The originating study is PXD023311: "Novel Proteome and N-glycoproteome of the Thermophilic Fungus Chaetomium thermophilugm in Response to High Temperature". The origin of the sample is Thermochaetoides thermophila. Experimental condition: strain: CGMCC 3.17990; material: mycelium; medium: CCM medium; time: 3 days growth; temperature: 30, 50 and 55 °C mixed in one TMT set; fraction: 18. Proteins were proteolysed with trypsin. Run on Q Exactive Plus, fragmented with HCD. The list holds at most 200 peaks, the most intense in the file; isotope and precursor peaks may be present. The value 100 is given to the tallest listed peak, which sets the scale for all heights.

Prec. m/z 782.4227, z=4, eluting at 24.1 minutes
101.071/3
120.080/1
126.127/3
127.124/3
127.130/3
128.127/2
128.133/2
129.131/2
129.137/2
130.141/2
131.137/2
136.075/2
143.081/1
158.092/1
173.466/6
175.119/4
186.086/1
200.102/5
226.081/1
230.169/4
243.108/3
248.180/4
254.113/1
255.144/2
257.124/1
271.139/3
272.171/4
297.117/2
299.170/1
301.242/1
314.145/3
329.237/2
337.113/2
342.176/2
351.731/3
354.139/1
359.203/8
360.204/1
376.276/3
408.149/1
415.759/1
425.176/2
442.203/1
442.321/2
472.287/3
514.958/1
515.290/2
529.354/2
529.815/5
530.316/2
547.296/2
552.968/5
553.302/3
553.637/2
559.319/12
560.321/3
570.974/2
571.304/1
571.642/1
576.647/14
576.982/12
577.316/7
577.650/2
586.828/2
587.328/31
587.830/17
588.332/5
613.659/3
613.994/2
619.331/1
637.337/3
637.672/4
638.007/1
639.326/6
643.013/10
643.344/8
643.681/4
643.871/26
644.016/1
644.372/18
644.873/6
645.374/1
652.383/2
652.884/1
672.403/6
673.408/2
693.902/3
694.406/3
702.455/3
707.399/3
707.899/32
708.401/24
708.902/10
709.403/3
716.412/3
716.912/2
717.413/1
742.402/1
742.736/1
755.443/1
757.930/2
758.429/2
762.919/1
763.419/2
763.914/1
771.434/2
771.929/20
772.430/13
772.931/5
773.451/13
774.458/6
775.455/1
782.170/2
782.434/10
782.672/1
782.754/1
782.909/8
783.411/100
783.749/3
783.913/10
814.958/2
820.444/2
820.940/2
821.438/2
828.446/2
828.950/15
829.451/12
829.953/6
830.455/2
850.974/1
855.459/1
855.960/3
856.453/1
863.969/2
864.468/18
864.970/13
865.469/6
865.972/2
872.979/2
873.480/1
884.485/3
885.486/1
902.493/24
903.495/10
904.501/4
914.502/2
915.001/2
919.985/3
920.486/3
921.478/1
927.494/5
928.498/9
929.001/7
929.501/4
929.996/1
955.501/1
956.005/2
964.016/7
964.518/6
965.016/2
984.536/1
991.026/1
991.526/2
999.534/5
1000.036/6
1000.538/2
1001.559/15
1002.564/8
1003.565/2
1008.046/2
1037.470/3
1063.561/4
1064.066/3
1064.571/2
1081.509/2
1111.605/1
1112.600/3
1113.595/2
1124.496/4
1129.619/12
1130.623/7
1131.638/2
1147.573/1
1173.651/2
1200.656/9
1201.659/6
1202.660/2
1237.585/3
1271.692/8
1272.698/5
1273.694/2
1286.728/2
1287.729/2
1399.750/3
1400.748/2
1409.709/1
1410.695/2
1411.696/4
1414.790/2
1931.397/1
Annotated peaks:
175.119	y1
272.171	y2
359.203	y3
472.287	y4
559.319	y5
672.403	y6
773.451	y7
902.493	y8
1001.559	y9
1129.619	y10
1200.656	y11
1271.692	y12
1399.750	y13
702.455	b2
351.731	b2 2+
415.759	b3 2+
529.815	b5 2+
1173.651	b6
587.328	b6 2+
1286.728	b7
643.871	b7 2+
1414.790	b8
707.899	b8 2+
771.929	b9 2+
828.950	b10 2+
864.468	b11 2+
928.498	b12 2+
964.016	b13 2+
999.534	b14 2+
1063.561	b15 2+
158.092	y1-NH3
255.144	y2-NH3
342.176	y3-NH3
755.443	y7-H2O
884.485	y8-H2O
984.536	y9-NH3
1111.605	y10-H2O
1112.600	y10-NH3
762.919	b9-H2O 2+
763.419	b9-NH3 2+
820.444	b10-NH3 2+
855.459	b11-H2O 2+
855.960	b11-NH3 2+
919.985	b12-NH3 2+
955.501	b13-NH3 2+
991.026	b14-NH3 2+
143.081	internal AA
186.086	internal NA
200.102	internal AQ
243.108	internal QN
257.124	internal QQ
271.139	internal AQA
299.170	internal AQV
314.145	internal QNA
442.203	internal QQNA
101.071	immonium Q
230.169	cleaved tag
126.127	tag reporter
127.124	tag reporter
127.130	tag reporter
128.127	tag reporter
128.133	tag reporter
129.131	tag reporter
129.137	tag reporter
130.141	tag reporter
131.137	tag reporter
360.204	y3 isotope
530.316	b5 2+ isotope
560.321	y5 isotope
587.830	b6 2+ isotope
588.332	b6 2+ 2nd isotope
644.372	b7 2+ isotope
644.873	b7 2+ 2nd isotope
645.374	b7 2+ 3rd isotope
673.408	y6 isotope
708.401	b8 2+ isotope
708.902	b8 2+ 2nd isotope
709.403	b8 2+ 3rd isotope
763.914	b9-NH3 2+ isotope
772.430	b9 2+ isotope
772.931	b9 2+ 2nd isotope
774.458	y7 isotope
775.455	y7 2nd isotope
820.940	b10-NH3 2+ isotope
821.438	b10-NH3 2+ 2nd isotope
829.451	b10 2+ isotope
829.953	b10 2+ 2nd isotope
830.455	b10 2+ 3rd isotope
864.970	b11 2+ isotope
865.469	b11 2+ 2nd isotope
865.972	b11 2+ 3rd isotope
885.486	y8-H2O isotope
903.495	y8 isotope
904.501	y8 2nd isotope
920.486	b12-NH3 2+ isotope
929.001	b12 2+ isotope
929.501	b12 2+ 2nd isotope
929.996	b12 2+ 3rd isotope
956.005	b13-NH3 2+ isotope
964.518	b13 2+ isotope
965.016	b13 2+ 2nd isotope
991.526	b14-NH3 2+ isotope
1000.036	b14 2+ isotope
1000.538	b14 2+ 2nd isotope
1002.564	y9 isotope
1003.565	y9 2nd isotope
1064.066	b15 2+ isotope
1064.571	b15 2+ 2nd isotope
1113.595	y10-NH3 isotope
1130.623	y10 isotope
1201.659	y11 isotope
1202.660	y11 2nd isotope
1272.698	y12 isotope
1273.694	y12 2nd isotope
1287.729	b7 isotope
1400.748	y13 isotope
Interpretation: [+229.1629]-K[+229.1629]DQLDDIQQNAQAAQVETLSISPR, 0.99
PTMs: a TMT 6/10/11-plex tag on the N-terminus and a TMT 6/10/11-plex tag on K1
Intensity explained: 65%
Bond coverage: 21 of 23
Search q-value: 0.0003
From protein: Uncharacterized protein (CTHT_0060540, G0SF23)
Species: Chaetomium thermophilum
Observed mass: 3125.662 Da
Order taken from the database: K1-D2, L4-D5